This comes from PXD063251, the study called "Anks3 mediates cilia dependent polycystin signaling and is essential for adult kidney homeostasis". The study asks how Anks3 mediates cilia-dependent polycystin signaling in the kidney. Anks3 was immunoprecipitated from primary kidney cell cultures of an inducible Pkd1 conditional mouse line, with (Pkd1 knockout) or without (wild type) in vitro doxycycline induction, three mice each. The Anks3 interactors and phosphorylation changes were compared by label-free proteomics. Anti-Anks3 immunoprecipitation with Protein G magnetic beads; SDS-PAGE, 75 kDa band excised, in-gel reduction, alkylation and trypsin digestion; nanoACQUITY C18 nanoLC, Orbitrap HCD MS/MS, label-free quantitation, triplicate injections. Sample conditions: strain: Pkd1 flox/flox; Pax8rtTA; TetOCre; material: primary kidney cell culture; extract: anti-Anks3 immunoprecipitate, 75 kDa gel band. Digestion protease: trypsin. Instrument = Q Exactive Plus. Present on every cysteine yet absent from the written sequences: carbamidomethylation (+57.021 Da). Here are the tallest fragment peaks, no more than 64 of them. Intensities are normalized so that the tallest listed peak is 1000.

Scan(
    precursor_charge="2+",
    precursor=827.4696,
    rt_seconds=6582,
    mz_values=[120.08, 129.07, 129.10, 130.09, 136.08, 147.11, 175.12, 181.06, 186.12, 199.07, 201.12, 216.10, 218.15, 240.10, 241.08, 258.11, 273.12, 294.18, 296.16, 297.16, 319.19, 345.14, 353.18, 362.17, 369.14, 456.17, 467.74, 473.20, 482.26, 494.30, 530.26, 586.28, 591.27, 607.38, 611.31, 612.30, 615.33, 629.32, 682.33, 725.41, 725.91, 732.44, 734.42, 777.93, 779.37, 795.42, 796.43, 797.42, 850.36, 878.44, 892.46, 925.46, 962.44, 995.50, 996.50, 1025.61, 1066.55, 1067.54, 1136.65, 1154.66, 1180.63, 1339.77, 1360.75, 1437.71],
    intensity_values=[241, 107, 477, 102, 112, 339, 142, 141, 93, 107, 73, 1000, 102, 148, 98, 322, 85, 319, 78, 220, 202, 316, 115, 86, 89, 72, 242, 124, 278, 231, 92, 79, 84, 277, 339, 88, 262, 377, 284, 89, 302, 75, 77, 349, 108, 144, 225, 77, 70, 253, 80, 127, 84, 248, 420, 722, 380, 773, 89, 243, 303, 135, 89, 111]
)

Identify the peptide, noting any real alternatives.
VSQGKEPAHLLSLFK
Confidence: 99%

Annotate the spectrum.
147.11 -> y1 | 294.18 -> y2 | 494.30 -> y4 | 607.38 -> y5 | 1025.61 -> y9 | 1154.66 -> y10 | 1339.77 -> y12 | 734.42 -> y13²⁺ | 777.93 -> y14²⁺ | 629.32 -> b6 | 797.42 -> b8 | 467.74 -> b9²⁺ | 1360.75 -> b13 | 129.10 -> y1-H2O | 130.09 -> y1-NH3 | 1136.65 -> y10-H2O | 725.41 -> y13-H2O²⁺ | 725.91 -> y13-NH3²⁺ | 297.16 -> b3-H2O | 611.31 -> b6-H2O | 612.30 -> b6-NH3 | 615.33 -> b12-H2O²⁺ | 273.12 -> int(SQG) | 120.08 -> immonium F